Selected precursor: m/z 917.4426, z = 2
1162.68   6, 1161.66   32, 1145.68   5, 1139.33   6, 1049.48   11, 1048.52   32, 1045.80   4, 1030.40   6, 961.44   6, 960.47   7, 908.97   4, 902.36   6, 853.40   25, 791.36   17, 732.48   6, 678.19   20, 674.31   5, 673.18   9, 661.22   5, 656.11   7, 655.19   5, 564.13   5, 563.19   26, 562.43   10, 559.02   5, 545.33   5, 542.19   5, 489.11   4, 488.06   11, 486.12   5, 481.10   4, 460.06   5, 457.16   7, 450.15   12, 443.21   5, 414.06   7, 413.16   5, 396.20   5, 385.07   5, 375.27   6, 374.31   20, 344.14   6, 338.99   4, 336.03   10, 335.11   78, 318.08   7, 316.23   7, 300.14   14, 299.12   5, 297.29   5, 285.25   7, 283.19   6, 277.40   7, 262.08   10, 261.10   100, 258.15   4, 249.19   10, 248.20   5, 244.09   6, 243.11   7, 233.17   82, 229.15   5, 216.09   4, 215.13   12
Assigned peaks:
- a2, 233.17
- b2-H2O, 243.11
- b2, 261.10
- y2-NH3, 318.08
- y2, 335.11
- b3, 374.31
- b3 13C, 375.27
- y3, 450.15
- b4, 488.06
- b4 13C, 489.11
- y4, 563.19
- y4 13C, 564.13
- b6-H2O, 655.19
- y5-NH3, 661.22
- b6, 673.18
- y5, 678.19
- y6, 791.36
- y7-NH3, 902.36
- y8-H2O, 1030.40
- y8, 1048.52
- y8 13C, 1049.48
- y9, 1161.66
- y9 13C, 1162.68
Best candidate: PYINGQIEQIDIDC(+57.02)R
ID confidence: 0.99
PTMs: carbamidomethylation on C14
Calculated mass: 1832.8727 Da
Mass error: -1.1 ppm
Cleavages seen: 10 of 14
Taxon: Bacillus subtilis
Order taken from the database: P1-Y2, G5-Q6, E8-Q9, C14-R15

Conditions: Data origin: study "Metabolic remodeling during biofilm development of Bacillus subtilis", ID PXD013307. This one is from Bacillus subtilis subsp. subtilis NCIB 3610 = ATCC 6051 = DSM 10. Experimental condition: strain: NCIB 3610; material: pellicle biofilm cells; time: 28 h. Digestion was done with trypsin. Peptides were fragmented with HCD. Fragment tolerance: 0.5 m/z.